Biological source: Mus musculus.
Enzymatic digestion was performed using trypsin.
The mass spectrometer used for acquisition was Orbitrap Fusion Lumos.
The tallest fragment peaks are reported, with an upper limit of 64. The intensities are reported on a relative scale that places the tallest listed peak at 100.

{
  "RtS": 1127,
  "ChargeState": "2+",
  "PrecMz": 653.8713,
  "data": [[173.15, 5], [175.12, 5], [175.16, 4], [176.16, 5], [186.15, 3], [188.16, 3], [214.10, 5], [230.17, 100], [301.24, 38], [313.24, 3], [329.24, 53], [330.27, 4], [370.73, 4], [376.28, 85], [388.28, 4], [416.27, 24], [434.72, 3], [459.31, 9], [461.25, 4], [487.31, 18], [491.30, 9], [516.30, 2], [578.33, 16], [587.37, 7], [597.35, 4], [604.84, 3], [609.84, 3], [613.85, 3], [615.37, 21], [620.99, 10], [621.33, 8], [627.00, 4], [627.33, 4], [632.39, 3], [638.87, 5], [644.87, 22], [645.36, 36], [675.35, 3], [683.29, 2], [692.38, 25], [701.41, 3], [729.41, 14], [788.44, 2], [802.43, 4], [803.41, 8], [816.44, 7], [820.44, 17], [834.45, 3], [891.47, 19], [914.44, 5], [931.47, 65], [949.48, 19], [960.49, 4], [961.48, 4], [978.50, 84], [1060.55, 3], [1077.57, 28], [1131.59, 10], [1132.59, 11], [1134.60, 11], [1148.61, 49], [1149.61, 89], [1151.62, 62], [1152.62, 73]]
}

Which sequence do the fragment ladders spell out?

Charge 2+ and m/z 653.8713 put the neutral mass of the precursor at 1305.728 Da.

Starting from water plus a proton (19.018), the y series reads from the C-terminus:
y1 376.28: +357.26 = K(+229.16)
y2 491.30: +115.02 = D
y3 578.33: +87.03 = S
y4 692.38: +114.05 = N
y5 820.44: +128.06 = Q
y6 891.47: +71.03 = A
y7 978.50: +87.03 = S
From: last y ion; to: whole peptide (MH+); difference: 328.24 = V with the terminal +229.16

Beginning at a proton (1.007), read the b ions from the N-terminus:
b1 329.24: +328.23 = V with the terminal +229.16
b2 416.27: +87.03 = S
b3 487.31: +71.04 = A
b4 615.37: +128.06 = Q
b5 729.41: +114.04 = N
b6 816.44: +87.03 = S
b7 931.47: +115.03 = D
Last b ion to whole peptide (MH+, less water): 357.25 = K(+229.16)

Sequence matched: [+229.1629]-VSAQNSDK[+229.1629] (theoretical mass 1305.729 Da).

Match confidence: 99%
Annotated peaks:
mz,ion
230.17,cleaved tag
376.28,y1
978.50,y7
931.47,b7
329.24,b1
301.24,a1
645.36,parent-NH3++
692.38,y4
416.27,b2
644.87,parent-H2O++
615.37,b4
891.47,y6
487.31,b3
820.44,y5
578.33,y3
729.41,b5
491.30,y2
459.31,a3
803.41,y5-NH3
816.44,b6
587.37,a4
914.44,b7-NH3
388.28,a2
960.49,y7-H2O
802.43,y5-H2O
961.48,y7-NH3
675.35,y4-NH3
701.41,a5
788.44,a6